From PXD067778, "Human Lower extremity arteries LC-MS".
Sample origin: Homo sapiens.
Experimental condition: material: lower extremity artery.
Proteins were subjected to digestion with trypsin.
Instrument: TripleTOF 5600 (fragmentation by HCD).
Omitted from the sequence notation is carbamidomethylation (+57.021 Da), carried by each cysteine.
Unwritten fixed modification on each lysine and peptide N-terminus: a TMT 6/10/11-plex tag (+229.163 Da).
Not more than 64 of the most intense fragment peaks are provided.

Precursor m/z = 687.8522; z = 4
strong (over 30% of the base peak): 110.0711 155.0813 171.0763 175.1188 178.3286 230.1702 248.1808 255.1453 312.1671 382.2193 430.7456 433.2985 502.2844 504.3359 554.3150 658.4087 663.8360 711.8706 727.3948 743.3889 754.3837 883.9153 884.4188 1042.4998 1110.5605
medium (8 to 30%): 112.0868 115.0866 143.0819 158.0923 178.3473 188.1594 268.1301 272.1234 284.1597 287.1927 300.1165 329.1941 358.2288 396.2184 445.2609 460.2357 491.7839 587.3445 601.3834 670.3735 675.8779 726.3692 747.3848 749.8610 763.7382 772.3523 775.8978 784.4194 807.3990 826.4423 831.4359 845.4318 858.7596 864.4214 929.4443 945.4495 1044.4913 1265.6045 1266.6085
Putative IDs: {"GASGPAGVRGPNGDAGRP(+15.99)GEP(+15.99)GLMGPR": "70%"}
Explained peaks: 112.09 -> R-NH3 immonium | 143.08 -> internal P(+15.99)G-CO | 155.08 -> internal GP | 158.09 -> y1-NH3+ | 171.08 -> internal P(+15.99)G | 175.12 -> y1+ | 230.17 -> tag ion | 255.15 -> y2-NH3+ | 284.16 -> internal P(+15.99)GL | 287.19 -> b1+ | 312.17 -> y3-NH3+ | 329.19 -> y3+ | 358.23 -> b2+ | 445.26 -> b3+ | 460.24 -> y4+ | 491.78 -> b9++ | 502.28 -> b4+ | 663.84 -> y13++ | 670.37 -> b6+ | 711.87 -> b14++ | 726.37 -> y7-NH3+ | 727.39 -> b7+ | 743.39 -> y7+ | 747.38 -> b15++ | 749.86 -> y15++ | 775.90 -> b16++ | 807.40 -> b24+++ | 845.43 -> b17-NH3++ | 858.76 -> b26+++ | 883.92 -> y18++ | 884.42 -> y18++ isotope | 929.44 -> y9+ | 1042.50 -> y10+